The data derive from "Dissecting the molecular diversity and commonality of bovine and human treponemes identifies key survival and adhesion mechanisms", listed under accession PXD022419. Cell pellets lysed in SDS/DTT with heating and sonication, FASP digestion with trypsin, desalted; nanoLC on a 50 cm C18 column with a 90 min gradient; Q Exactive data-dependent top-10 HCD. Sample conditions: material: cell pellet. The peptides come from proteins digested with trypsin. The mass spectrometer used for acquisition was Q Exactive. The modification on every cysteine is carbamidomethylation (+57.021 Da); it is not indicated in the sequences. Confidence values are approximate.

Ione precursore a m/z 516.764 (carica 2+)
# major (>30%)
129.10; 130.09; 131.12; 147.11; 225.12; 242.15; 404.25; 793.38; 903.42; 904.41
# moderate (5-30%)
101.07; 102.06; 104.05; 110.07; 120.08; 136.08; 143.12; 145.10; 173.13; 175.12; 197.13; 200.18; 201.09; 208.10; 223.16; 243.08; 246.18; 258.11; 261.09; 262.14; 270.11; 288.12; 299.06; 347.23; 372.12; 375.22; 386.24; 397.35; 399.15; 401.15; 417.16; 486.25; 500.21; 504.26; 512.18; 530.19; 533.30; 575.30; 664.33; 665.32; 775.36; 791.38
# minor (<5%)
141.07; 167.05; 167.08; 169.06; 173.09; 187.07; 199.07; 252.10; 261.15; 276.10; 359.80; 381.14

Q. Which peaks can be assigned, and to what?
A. y1 +K 147.11, y2 +D 262.14, y3 +L 375.22, y4 +E 504.26, y5 +A 575.30, y7 +DT 791.38, b2 +LQ 242.15, y1-H2O 129.10, y1-NH3 130.09, y4-H2O 486.25, b2-NH3 225.12, immonium Q 101.07, immonium E 102.06

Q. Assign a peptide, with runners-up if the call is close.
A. LQDTAELDK
Match confidence: confident

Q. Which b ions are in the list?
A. b2.

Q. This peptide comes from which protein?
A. Uncharacterized protein (HMPREF9195_02259, A0AA87NP08, Treponema medium), residues 155 to 163.